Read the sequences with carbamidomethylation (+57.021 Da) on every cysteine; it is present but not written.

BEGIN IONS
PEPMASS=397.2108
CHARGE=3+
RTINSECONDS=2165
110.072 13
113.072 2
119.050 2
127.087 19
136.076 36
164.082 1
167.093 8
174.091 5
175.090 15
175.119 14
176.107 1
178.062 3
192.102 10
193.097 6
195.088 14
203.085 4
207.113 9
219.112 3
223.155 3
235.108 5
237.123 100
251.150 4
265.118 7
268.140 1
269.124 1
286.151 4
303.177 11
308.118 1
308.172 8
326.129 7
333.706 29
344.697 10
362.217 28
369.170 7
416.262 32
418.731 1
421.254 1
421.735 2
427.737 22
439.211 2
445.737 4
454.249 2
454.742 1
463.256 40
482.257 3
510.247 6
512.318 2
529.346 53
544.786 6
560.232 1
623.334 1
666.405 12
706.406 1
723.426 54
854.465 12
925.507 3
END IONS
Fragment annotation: 175.119 (y1+) | 303.177 (y2+) | 416.262 (y3+) | 529.346 (y4+) | 666.405 (y5+) | 333.706 (y5++) | 723.426 (y6+) | 362.217 (y6++) | 854.465 (y7+) | 427.737 (y7++) | 925.507 (y8+) | 463.256 (y8++) | 544.786 (y9++) | 265.118 (b2+) | 286.151 (y2-NH3+) | 512.318 (y4-NH3+) | 706.406 (y6-NH3+) | 454.742 (y8-NH3++) | 237.123 (a2+) | 167.093 (int(GH-CO)) | 175.090 (int(AM-CO)) | 195.088 (int(GH)) | 203.085 (int(AM)) | 207.113 (int(YA-CO)) | 223.155 (int(HL-CO)) | 235.108 (int(YA)) | 251.150 (int(HL)) | 308.172 (int(GHL)) | 326.129 (int(MGH)) | 421.254 (int(GHLI)) | 439.211 (int(MGHL)) | 110.072 (imm H) | 136.076 (imm Y)
Sequences that fit:
#1 TYAMGHLIQR, firm, 99%
Modifications: none; Error: +2.7 ppm; Explained intensity: 86%; Protein: Tumor necrosis factor ligand superfamily member 13B (TNFSF13B, Q9Y275); Position in protein: 205-214; Taxon: Homo sapiens; Precursor neutral mass: 1188.611 Da; Stretches of unproven order: none

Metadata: Biological source: Homo sapiens. Proteins were digested with trypsin. The method of fragmentation was HCD.